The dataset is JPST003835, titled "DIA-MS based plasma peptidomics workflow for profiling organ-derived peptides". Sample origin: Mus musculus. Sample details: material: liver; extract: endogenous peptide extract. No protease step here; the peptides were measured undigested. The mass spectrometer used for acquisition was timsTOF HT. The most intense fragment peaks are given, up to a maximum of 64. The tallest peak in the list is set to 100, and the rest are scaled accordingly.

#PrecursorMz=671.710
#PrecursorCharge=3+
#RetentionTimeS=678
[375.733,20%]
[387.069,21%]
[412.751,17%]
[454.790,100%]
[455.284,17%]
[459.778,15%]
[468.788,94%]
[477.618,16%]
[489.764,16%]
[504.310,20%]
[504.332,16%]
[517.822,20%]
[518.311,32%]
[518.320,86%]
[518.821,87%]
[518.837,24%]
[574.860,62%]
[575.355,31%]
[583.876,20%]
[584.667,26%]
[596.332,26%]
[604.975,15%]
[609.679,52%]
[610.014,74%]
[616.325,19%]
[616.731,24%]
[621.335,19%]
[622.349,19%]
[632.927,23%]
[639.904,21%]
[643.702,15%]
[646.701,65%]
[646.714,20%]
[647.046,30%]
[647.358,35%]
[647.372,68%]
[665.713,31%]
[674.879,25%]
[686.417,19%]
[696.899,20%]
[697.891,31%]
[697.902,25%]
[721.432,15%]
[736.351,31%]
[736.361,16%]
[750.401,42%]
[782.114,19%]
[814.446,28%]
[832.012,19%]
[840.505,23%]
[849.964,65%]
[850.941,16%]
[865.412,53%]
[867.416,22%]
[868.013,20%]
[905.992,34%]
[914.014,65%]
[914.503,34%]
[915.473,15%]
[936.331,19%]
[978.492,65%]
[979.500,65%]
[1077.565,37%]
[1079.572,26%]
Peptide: SVKAKTAHIVLEDGTKMKG - 99%
Elemental formula: C87H153N25O27S
Calculated mass: 2012.1088 Da
Intensity explained: 47%
Cleavages seen: 10 of 18
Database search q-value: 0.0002
Precursor neutral mass: 2012.108 Da
Labelled peaks: [(455.28, "IVLE internal"), (459.78, "b9-H2O^2"), (468.79, "b9^2"), (518.32, "b10^2"), (518.82, "b10^2 isotope"), (574.86, "b11^2"), (609.68, "y17^3"), (610.01, "y17^3 isotope"), (621.34, "y6"), (665.71, "precursor-H2O^3"), (686.42, "b7"), (696.90, "b13^2"), (736.36, "y7"), (750.40, "y14^2"), (814.45, "y15^2"), (849.96, "y16^2"), (865.41, "y8"), (914.01, "y17^2"), (978.49, "y9"), (979.50, "y9 isotope"), (1077.57, "y10")]